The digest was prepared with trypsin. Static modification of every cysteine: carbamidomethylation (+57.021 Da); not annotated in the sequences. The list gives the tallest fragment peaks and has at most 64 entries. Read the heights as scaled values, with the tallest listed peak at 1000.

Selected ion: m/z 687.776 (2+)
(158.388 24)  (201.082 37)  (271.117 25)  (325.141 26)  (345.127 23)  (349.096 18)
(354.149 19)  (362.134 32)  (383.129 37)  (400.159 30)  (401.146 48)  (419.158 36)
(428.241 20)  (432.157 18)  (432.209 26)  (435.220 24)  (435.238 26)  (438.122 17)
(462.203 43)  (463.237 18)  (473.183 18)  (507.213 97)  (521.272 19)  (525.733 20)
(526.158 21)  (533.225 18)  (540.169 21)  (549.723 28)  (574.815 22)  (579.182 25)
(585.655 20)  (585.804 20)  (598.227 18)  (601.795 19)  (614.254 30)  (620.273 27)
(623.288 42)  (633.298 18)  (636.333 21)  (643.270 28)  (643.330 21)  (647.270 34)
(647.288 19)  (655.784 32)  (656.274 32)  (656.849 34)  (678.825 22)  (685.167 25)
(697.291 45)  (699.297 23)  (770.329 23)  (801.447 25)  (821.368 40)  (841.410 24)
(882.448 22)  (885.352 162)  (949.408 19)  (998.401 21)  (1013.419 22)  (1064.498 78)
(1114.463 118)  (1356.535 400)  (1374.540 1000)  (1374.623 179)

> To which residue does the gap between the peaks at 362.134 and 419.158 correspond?
Here the gap is 57.024, a match for glycine (G) with its residue mass of 57.021.

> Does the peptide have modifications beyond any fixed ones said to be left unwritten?
Yes (oxidation on M8).

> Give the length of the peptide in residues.
The peptide is 12 residues long.

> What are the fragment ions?
435.24 (y3 +CKK) | 697.29 (y5 +M(ox)D) | 885.35 (y7 +GM) | 1013.42 (y9 +GA) | 507.21 (y9^2+) | 1114.46 (y10 +T) | 362.13 (b3 +EMT) | 419.16 (b4 +G) | 633.30 (y5-CH4SO) | 614.25 (y11-H2O^2+) | 401.15 (b4-H2O) | 1374.54 (p)

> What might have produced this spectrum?
EMTGAGMM(ox)DCKK [0.95]

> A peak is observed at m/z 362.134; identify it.
It is b3 at m/z 362.134: the first 3 residues (EMT), charge 1+.

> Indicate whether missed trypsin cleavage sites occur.
The enzyme failed to cut after K11, giving a count of 1.

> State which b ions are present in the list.
b3 and b4.

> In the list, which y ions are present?
y3, y5, y7, y9 and y10.